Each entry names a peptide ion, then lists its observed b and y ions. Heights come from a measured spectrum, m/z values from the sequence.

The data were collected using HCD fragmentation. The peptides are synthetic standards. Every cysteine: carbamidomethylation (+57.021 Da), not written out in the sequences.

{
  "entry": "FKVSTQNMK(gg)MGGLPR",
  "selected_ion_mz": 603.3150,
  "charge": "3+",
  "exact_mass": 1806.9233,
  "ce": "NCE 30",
  "mz_array": [175.119,272.172,276.171,375.239,436.742,442.277,499.299,502.262,559.284,563.319,589.803,623.313,630.339,655.323,673.837,691.377,717.353,766.887,805.420,830.935,872.477,936.461,1003.518,1117.561],
  "intensity_array": [100,220,290,130,90,110,840,70,40,30,90,30,1000,30,80,40,130,190,100,50,260,100,90,110],
  "assignment": ["y1","y2","b2","b3","y7++","y4","y5","y8++","y9++","b5","b9++","y10++","y6","b10++","y11++","b6","y12++","y13++","b7","y14++","y7","b8","y8","y9"]
}

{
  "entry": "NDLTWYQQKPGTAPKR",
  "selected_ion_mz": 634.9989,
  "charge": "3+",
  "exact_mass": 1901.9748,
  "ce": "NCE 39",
  "mz_array": [175.119,230.077,343.161,363.716,400.267,444.209,471.304,572.352,629.373,637.354,726.426,730.394,854.521,982.579,1110.638,1273.701],
  "intensity_array": [350,370,150,40,80,30,40,40,90,40,1000,40,150,80,90,60],
  "assignment": ["y1","b2","b3","y7++","y3","b4","y4","y5","y6","y11++","y7","y12++","y8","y9","y10","y11"]
}

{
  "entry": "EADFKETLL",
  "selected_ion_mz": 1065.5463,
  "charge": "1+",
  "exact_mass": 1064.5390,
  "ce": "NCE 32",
  "mz_array": [201.087,245.186,316.114,346.234,463.182,591.277,603.371,720.320,750.440,821.368,865.467,934.452],
  "intensity_array": [50,20,910,30,340,230,340,1000,180,680,40,380],
  "assignment": ["b2","y2","b3","y3","b4","b5","y5","b6","y6","b7","y7","b8"]
}

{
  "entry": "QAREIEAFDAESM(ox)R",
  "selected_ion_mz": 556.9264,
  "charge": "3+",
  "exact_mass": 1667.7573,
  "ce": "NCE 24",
  "mz_array": [175.119,200.103,299.669,305.137,322.154,362.650,364.190,399.709,409.186,436.184,471.703,473.243,485.247,530.757,538.229,566.275,598.331,609.266,630.796,724.293,727.373,735.338,770.857,798.410,871.361,942.399,945.479,1060.506,1071.441,1131.543],
  "intensity_array": [40,10,20,70,30,90,190,320,370,220,40,80,20,400,550,80,100,670,30,1000,350,20,20,840,250,110,140,90,20,20],
  "assignment": ["y1","b2","b5++","y5++","y2","y6++","b6++","b7++","y3","y7++","y8++","b8++","b4","b9++","y4","b10++","b5","y5","b11++","y6","b6","y12++","y13++","b7","y7","y8","b8","b9","y9","b10"]
}